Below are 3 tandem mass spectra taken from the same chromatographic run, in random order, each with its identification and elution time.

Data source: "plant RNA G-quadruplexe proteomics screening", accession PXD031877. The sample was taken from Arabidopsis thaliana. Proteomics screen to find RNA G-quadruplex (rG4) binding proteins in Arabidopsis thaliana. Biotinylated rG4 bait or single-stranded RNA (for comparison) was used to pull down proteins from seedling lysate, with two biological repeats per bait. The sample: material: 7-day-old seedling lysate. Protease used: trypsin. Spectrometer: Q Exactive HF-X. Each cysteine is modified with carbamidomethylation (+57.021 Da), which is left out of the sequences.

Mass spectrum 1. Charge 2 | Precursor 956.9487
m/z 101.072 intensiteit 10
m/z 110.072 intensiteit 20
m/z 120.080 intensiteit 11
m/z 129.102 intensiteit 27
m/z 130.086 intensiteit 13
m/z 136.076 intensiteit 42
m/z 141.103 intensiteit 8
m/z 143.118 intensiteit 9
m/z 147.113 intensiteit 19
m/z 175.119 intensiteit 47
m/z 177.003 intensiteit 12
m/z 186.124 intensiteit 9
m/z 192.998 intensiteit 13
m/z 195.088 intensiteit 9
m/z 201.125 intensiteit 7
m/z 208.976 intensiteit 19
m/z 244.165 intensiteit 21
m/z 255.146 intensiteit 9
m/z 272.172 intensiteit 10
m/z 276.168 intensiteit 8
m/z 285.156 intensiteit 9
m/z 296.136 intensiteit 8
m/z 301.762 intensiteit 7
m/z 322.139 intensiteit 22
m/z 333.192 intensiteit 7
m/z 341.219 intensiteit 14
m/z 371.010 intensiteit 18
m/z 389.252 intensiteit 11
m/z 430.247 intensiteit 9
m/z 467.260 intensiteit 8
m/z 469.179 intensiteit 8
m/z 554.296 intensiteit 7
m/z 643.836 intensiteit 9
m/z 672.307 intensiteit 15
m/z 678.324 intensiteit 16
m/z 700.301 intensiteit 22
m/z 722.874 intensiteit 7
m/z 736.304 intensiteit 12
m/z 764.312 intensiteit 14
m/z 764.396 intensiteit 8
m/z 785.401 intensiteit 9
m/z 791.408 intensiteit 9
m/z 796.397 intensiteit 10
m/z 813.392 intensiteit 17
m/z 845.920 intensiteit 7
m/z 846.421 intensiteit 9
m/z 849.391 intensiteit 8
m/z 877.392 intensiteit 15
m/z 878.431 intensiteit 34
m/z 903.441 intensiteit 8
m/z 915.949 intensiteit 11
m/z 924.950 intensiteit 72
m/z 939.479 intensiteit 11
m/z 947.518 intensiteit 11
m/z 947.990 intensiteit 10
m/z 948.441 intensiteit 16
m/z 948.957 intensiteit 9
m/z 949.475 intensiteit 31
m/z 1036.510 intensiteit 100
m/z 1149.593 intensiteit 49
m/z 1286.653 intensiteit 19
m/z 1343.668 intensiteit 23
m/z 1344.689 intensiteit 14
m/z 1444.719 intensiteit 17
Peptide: TGYM(+15.99)TGHISASICELTR
Confidence: secure
Annotated peaks:
m/z 101.072 intensiteit 10 (n/a)
m/z 110.072 intensiteit 20 (immonium H)
m/z 120.080 intensiteit 11 (n/a)
m/z 129.102 intensiteit 27 (n/a)
m/z 130.086 intensiteit 13 (n/a)
m/z 136.076 intensiteit 42 (immonium Y)
m/z 141.103 intensiteit 8 (n/a)
m/z 143.118 intensiteit 9 (n/a)
m/z 147.113 intensiteit 19 (n/a)
m/z 175.119 intensiteit 47 (y1)
m/z 177.003 intensiteit 12 (n/a)
m/z 186.124 intensiteit 9 (n/a)
m/z 192.998 intensiteit 13 (n/a)
m/z 195.088 intensiteit 9 (internal GH)
m/z 201.125 intensiteit 7 (internal IS)
m/z 208.976 intensiteit 19 (n/a)
m/z 244.165 intensiteit 21 (n/a)
m/z 255.146 intensiteit 9 (n/a)
m/z 272.172 intensiteit 10 (n/a)
m/z 276.168 intensiteit 8 (y2)
m/z 285.156 intensiteit 9 (n/a)
m/z 296.136 intensiteit 8 (internal TGH)
m/z 301.762 intensiteit 7 (n/a)
m/z 322.139 intensiteit 22 (b3)
m/z 333.192 intensiteit 7 (n/a)
m/z 341.219 intensiteit 14 (n/a)
m/z 371.010 intensiteit 18 (n/a)
m/z 389.252 intensiteit 11 (y3)
m/z 430.247 intensiteit 9 (n/a)
m/z 467.260 intensiteit 8 (n/a)
m/z 469.179 intensiteit 8 (b4)
m/z 554.296 intensiteit 7 (n/a)
m/z 643.836 intensiteit 9 (y11++)
m/z 672.307 intensiteit 15 (n/a)
m/z 678.324 intensiteit 16 (y5)
m/z 700.301 intensiteit 22 (b7-CH4SO)
m/z 722.874 intensiteit 7 (y13++)
m/z 736.304 intensiteit 12 (a7)
m/z 764.312 intensiteit 14 (b7)
m/z 764.396 intensiteit 8 (n/a)
m/z 785.401 intensiteit 9 (n/a)
m/z 791.408 intensiteit 9 (y6)
m/z 796.397 intensiteit 10 (y14++)
m/z 813.392 intensiteit 17 (b8-CH4SO)
m/z 845.920 intensiteit 7 (n/a)
m/z 846.421 intensiteit 9 (n/a)
m/z 849.391 intensiteit 8 (a8)
m/z 877.392 intensiteit 15 (b8)
m/z 878.431 intensiteit 34 (y7)
m/z 903.441 intensiteit 8 (n/a)
m/z 915.949 intensiteit 11 (n/a)
m/z 924.950 intensiteit 72 (precursor-CH4SO++)
m/z 939.479 intensiteit 11 (n/a)
m/z 947.518 intensiteit 11 (n/a)
m/z 947.990 intensiteit 10 (n/a)
m/z 948.441 intensiteit 16 (precursor-NH3++)
m/z 948.957 intensiteit 9 (n/a)
m/z 949.475 intensiteit 31 (y8)
m/z 1036.510 intensiteit 100 (y9)
m/z 1149.593 intensiteit 49 (y10)
m/z 1286.653 intensiteit 19 (y11)
m/z 1343.668 intensiteit 23 (y12)
m/z 1344.689 intensiteit 14 (n/a)
m/z 1444.719 intensiteit 17 (y13)
RT (min): 37.5

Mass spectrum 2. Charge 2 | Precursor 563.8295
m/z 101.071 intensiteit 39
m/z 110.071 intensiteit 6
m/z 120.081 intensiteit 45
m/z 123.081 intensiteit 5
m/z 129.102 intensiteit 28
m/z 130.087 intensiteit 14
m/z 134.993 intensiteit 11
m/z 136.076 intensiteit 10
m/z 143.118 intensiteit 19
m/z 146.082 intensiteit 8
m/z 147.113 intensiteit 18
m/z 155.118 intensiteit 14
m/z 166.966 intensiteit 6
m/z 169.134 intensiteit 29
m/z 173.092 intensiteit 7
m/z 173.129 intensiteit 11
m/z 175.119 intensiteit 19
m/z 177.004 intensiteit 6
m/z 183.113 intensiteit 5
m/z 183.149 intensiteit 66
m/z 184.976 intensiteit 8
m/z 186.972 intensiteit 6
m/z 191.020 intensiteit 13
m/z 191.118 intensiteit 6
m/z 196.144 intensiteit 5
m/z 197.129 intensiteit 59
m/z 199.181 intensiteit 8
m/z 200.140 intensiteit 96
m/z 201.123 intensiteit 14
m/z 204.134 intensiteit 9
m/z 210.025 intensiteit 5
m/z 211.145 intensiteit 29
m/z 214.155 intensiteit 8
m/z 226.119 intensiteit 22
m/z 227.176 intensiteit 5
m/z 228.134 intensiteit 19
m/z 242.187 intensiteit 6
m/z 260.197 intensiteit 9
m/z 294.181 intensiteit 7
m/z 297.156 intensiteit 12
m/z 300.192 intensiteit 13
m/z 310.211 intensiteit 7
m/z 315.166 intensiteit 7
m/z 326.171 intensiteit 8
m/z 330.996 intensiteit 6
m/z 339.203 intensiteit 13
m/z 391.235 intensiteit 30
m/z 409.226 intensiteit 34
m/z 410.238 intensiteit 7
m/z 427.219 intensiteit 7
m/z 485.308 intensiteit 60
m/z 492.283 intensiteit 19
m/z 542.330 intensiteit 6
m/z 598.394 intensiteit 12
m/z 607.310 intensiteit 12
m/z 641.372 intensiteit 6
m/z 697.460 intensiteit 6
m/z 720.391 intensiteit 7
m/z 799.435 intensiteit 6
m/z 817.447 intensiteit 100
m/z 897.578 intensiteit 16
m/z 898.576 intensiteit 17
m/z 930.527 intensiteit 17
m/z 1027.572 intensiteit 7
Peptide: VPLPLDTPFK
Confidence: secure
Annotated peaks:
m/z 101.071 intensiteit 39 (n/a)
m/z 110.071 intensiteit 6 (n/a)
m/z 120.081 intensiteit 45 (immonium F)
m/z 123.081 intensiteit 5 (n/a)
m/z 129.102 intensiteit 28 (y1-H2O)
m/z 130.087 intensiteit 14 (y1-NH3)
m/z 134.993 intensiteit 11 (n/a)
m/z 136.076 intensiteit 10 (n/a)
m/z 143.118 intensiteit 19 (n/a)
m/z 146.082 intensiteit 8 (n/a)
m/z 147.113 intensiteit 18 (y1)
m/z 155.118 intensiteit 14 (n/a)
m/z 166.966 intensiteit 6 (n/a)
m/z 169.134 intensiteit 29 (a2)
m/z 173.092 intensiteit 7 (n/a)
m/z 173.129 intensiteit 11 (n/a)
m/z 175.119 intensiteit 19 (n/a)
m/z 177.004 intensiteit 6 (n/a)
m/z 183.113 intensiteit 5 (n/a)
m/z 183.149 intensiteit 66 (n/a)
m/z 184.976 intensiteit 8 (n/a)
m/z 186.972 intensiteit 6 (n/a)
m/z 191.020 intensiteit 13 (n/a)
m/z 191.118 intensiteit 6 (n/a)
m/z 196.144 intensiteit 5 (n/a)
m/z 197.129 intensiteit 59 (b2)
m/z 199.181 intensiteit 8 (n/a)
m/z 200.140 intensiteit 96 (n/a)
m/z 201.123 intensiteit 14 (n/a)
m/z 204.134 intensiteit 9 (n/a)
m/z 210.025 intensiteit 5 (n/a)
m/z 211.145 intensiteit 29 (n/a)
m/z 214.155 intensiteit 8 (n/a)
m/z 226.119 intensiteit 22 (n/a)
m/z 227.176 intensiteit 5 (n/a)
m/z 228.134 intensiteit 19 (n/a)
m/z 242.187 intensiteit 6 (n/a)
m/z 260.197 intensiteit 9 (n/a)
m/z 294.181 intensiteit 7 (y2)
m/z 297.156 intensiteit 12 (n/a)
m/z 300.192 intensiteit 13 (n/a)
m/z 310.211 intensiteit 7 (b3)
m/z 315.166 intensiteit 7 (n/a)
m/z 326.171 intensiteit 8 (internal PLD)
m/z 330.996 intensiteit 6 (n/a)
m/z 339.203 intensiteit 13 (n/a)
m/z 391.235 intensiteit 30 (y3)
m/z 409.226 intensiteit 34 (y7++)
m/z 410.238 intensiteit 7 (n/a)
m/z 427.219 intensiteit 7 (internal PLDT)
m/z 485.308 intensiteit 60 (n/a)
m/z 492.283 intensiteit 19 (y4)
m/z 542.330 intensiteit 6 (n/a)
m/z 598.394 intensiteit 12 (n/a)
m/z 607.310 intensiteit 12 (y5)
m/z 641.372 intensiteit 6 (n/a)
m/z 697.460 intensiteit 6 (n/a)
m/z 720.391 intensiteit 7 (y6)
m/z 799.435 intensiteit 6 (y7-H2O)
m/z 817.447 intensiteit 100 (y7)
m/z 897.578 intensiteit 16 (n/a)
m/z 898.576 intensiteit 17 (n/a)
m/z 930.527 intensiteit 17 (y8)
m/z 1027.572 intensiteit 7 (n/a)
RT (min): 47.3

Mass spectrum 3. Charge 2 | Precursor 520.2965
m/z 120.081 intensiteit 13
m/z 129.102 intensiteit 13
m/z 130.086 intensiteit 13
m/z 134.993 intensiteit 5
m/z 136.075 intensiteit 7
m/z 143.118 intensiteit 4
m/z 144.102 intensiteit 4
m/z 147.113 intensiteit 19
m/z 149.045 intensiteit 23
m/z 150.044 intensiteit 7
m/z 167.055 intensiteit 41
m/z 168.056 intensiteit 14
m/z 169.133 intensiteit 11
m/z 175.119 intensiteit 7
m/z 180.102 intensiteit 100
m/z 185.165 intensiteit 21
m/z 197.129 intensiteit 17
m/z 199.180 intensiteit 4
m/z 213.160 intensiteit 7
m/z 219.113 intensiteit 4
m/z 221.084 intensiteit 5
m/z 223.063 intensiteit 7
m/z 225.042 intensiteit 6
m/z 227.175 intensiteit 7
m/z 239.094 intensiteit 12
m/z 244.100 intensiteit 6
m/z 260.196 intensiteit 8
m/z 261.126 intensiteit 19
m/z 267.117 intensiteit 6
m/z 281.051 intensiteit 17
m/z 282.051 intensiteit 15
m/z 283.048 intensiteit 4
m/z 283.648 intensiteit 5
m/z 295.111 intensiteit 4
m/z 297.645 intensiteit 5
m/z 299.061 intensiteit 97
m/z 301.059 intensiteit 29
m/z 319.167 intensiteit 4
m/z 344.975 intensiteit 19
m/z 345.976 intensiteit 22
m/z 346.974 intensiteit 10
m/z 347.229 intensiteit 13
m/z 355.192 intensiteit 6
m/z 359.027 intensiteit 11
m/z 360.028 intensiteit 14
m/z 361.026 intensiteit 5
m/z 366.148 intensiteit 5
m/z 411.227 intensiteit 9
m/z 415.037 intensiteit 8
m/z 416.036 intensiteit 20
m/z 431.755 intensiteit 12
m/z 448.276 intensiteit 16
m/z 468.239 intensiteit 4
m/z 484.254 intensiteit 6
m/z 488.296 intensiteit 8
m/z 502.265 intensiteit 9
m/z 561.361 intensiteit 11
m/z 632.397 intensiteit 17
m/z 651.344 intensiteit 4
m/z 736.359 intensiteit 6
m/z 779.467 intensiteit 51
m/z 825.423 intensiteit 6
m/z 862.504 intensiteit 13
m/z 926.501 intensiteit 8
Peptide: IM(+15.99)FALTSIK
Confidence: secure
Annotated peaks:
m/z 120.081 intensiteit 13 (immonium F)
m/z 129.102 intensiteit 13 (y1-H2O)
m/z 130.086 intensiteit 13 (y1-NH3)
m/z 134.993 intensiteit 5 (n/a)
m/z 136.075 intensiteit 7 (n/a)
m/z 143.118 intensiteit 4 (n/a)
m/z 144.102 intensiteit 4 (n/a)
m/z 147.113 intensiteit 19 (y1)
m/z 149.045 intensiteit 23 (n/a)
m/z 150.044 intensiteit 7 (n/a)
m/z 167.055 intensiteit 41 (n/a)
m/z 168.056 intensiteit 14 (n/a)
m/z 169.133 intensiteit 11 (n/a)
m/z 175.119 intensiteit 7 (n/a)
m/z 180.102 intensiteit 100 (n/a)
m/z 185.165 intensiteit 21 (n/a)
m/z 197.129 intensiteit 17 (b2-CH4SO)
m/z 199.180 intensiteit 4 (n/a)
m/z 213.160 intensiteit 7 (n/a)
m/z 219.113 intensiteit 4 (n/a)
m/z 221.084 intensiteit 5 (n/a)
m/z 223.063 intensiteit 7 (n/a)
m/z 225.042 intensiteit 6 (n/a)
m/z 227.175 intensiteit 7 (n/a)
m/z 239.094 intensiteit 12 (n/a)
m/z 244.100 intensiteit 6 (n/a)
m/z 260.196 intensiteit 8 (y2)
m/z 261.126 intensiteit 19 (b2)
m/z 267.117 intensiteit 6 (n/a)
m/z 281.051 intensiteit 17 (n/a)
m/z 282.051 intensiteit 15 (n/a)
m/z 283.048 intensiteit 4 (n/a)
m/z 283.648 intensiteit 5 (n/a)
m/z 295.111 intensiteit 4 (n/a)
m/z 297.645 intensiteit 5 (n/a)
m/z 299.061 intensiteit 97 (n/a)
m/z 301.059 intensiteit 29 (n/a)
m/z 319.167 intensiteit 4 (n/a)
m/z 344.975 intensiteit 19 (n/a)
m/z 345.976 intensiteit 22 (n/a)
m/z 346.974 intensiteit 10 (n/a)
m/z 347.229 intensiteit 13 (y3)
m/z 355.192 intensiteit 6 (n/a)
m/z 359.027 intensiteit 11 (n/a)
m/z 360.028 intensiteit 14 (n/a)
m/z 361.026 intensiteit 5 (n/a)
m/z 366.148 intensiteit 5 (internal M(+15.99)FA)
m/z 411.227 intensiteit 9 (n/a)
m/z 415.037 intensiteit 8 (n/a)
m/z 416.036 intensiteit 20 (n/a)
m/z 431.755 intensiteit 12 (n/a)
m/z 448.276 intensiteit 16 (y4)
m/z 468.239 intensiteit 4 (n/a)
m/z 484.254 intensiteit 6 (n/a)
m/z 488.296 intensiteit 8 (precursor-CH4SO++)
m/z 502.265 intensiteit 9 (n/a)
m/z 561.361 intensiteit 11 (y5)
m/z 632.397 intensiteit 17 (y6)
m/z 651.344 intensiteit 4 (n/a)
m/z 736.359 intensiteit 6 (n/a)
m/z 779.467 intensiteit 51 (y7)
m/z 825.423 intensiteit 6 (n/a)
m/z 862.504 intensiteit 13 (y8-CH4SO)
m/z 926.501 intensiteit 8 (y8)
RT (min): 44.8